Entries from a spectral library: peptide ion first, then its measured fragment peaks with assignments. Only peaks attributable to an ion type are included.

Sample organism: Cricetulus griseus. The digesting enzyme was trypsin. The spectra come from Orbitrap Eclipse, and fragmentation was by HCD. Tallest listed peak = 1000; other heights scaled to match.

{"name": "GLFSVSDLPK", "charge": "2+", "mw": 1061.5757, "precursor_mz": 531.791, "mz": [120.080,129.102,143.117,147.112,171.112,207.113,226.155,235.107,244.165,318.182,357.249,446.743,559.310,658.375,745.407,892.473], "intensity": [1000,161,663,100,180,109,49,115,400,68,56,50,207,297,516,345], "ion": ["imm F","y1-H2O","a2","y1","b2","int FS-CO","y2-H2O","int FS","y2","b3","y3","y8++","y5","y6","y7","y8"]}
Estimated probability: 99%

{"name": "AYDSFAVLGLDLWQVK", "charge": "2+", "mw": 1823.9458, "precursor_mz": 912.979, "mz": [159.092,203.066,207.112,219.113,235.107,246.180,279.098,286.139,288.136,306.145,315.145,332.122,350.133,356.230,357.214,374.239,399.222,405.212,419.156,421.169,437.166,556.238,560.316,566.221,584.233,637.262,655.269,673.404,736.332,754.336,788.429,901.513,924.441,958.532,1071.616,1170.685,1241.723,1388.792], "intensity": [73,49,398,55,248,122,92,62,94,198,73,122,318,78,142,198,74,77,119,236,117,54,269,90,93,87,216,244,65,141,206,143,46,1000,802,420,370,107], "ion": ["imm W","int DS","a2","int FA","b2","y2","int YD","int GLD","int SFA-H2O","int SFA","int WQ","b3-H2O","b3","y3-H2O","y3-NH3","y3","int LGLD","int SFAV","b4-H2O","int DSFA","b4","a5","y4","b5-H2O","b5","b6-H2O","b6","y5","b7-H2O","b7","y6","y7","b9","y8","y9","y10","y11","y12"]}
Estimated probability: 99%

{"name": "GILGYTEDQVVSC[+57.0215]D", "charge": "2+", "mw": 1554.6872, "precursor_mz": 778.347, "mz": [171.113,276.064,284.197,294.075,341.219,363.101,381.106,480.177,959.450,977.457,1076.521], "intensity": [152,102,80,1000,101,64,689,164,86,189,236], "ion": ["b2","y2-H2O","b3","y2","b4","y3-H2O","y3","y4","b9-H2O","b9","b10"]}
Estimated probability: 99%

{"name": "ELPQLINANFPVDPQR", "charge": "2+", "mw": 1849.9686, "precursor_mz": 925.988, "mz": [175.118,215.139,339.202,400.229,450.235,452.287,563.317,581.331,711.375,796.405,804.924,805.427,858.455,972.487,1043.520,1157.566,1270.645,1383.733,1384.746,1608.858], "intensity": [126,89,442,1000,107,173,87,140,699,140,344,413,198,271,191,728,401,214,223,81], "ion": ["y1","a2","int LPQ","y3","b4-H2O","int LPQL","b5-H2O","b5","y6","y14-NH3++","y14++","y14++ 13C","y7","y8","y9","y10","y11","y12","y12 13C","y14"]}
Estimated probability: 99%

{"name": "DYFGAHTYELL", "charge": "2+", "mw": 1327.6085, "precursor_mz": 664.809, "mz": [245.185,251.102,279.096,531.221,691.287,774.323,792.332,903.451,937.381,955.402,1050.518,1056.433,1066.423,1084.433,1179.522,1197.523], "intensity": [250,1000,216,78,172,126,156,84,182,126,116,76,144,910,73,189], "ion": ["y2","a2","b2","int HTYE","b6","b7-H2O","b7","y8","b8-H2O","b8","y9","a9","b9-H2O","b9","b10-H2O","b10"]}
Estimated probability: 99%

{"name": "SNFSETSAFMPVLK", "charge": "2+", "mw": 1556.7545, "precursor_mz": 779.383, "mz": [169.133,174.086,185.056,197.128,202.082,231.095,235.107,260.196,310.211,321.157,349.148,436.182,456.316,587.356,666.275,670.332,734.428,805.464,892.496,993.541,1122.582,1209.616,1356.697], "intensity": [103,71,97,173,1000,73,108,185,78,70,273,71,894,206,682,63,272,298,347,587,312,562,176], "ion": ["int PV-CO","a2","b2-NH3","int PV","b2","int ET","int FS","y2","int PVL","a3","b3","b4","y4","y5","b6","y12-NH3++","y6","y7","y8","y9","y10","y11","y12"]}
Estimated probability: 99%